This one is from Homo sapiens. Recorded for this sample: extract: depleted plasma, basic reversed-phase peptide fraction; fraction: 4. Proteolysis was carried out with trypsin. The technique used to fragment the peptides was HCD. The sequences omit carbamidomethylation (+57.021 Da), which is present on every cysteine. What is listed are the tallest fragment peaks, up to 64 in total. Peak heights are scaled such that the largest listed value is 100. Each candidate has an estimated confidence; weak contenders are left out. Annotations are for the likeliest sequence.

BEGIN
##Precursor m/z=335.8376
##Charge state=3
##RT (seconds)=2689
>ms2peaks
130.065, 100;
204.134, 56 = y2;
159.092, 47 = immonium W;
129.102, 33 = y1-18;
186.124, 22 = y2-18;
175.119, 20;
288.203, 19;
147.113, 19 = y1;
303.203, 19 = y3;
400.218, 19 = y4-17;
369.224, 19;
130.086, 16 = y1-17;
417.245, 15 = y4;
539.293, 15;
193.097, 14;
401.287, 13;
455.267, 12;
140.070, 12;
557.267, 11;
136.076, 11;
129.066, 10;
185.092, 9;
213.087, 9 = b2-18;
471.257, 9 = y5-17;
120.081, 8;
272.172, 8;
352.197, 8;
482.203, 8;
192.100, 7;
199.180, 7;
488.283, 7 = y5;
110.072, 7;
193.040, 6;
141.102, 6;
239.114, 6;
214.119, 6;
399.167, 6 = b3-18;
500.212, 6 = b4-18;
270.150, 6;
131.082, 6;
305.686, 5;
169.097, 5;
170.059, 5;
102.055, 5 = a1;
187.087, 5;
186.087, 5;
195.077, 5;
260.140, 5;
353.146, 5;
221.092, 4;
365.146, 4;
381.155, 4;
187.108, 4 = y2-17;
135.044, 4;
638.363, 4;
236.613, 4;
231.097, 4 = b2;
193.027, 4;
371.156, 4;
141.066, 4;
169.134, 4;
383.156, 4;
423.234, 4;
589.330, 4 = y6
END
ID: ETWTANVGK
Estimated probability: 99%
Other possibilities: none
Calculated mass: 1004.4927 Da
Mass error: -1.7 ppm
Matched intensity: 40%
Bonds covered: 7 of 8
Source protein: Prothrombin (F2, P00734)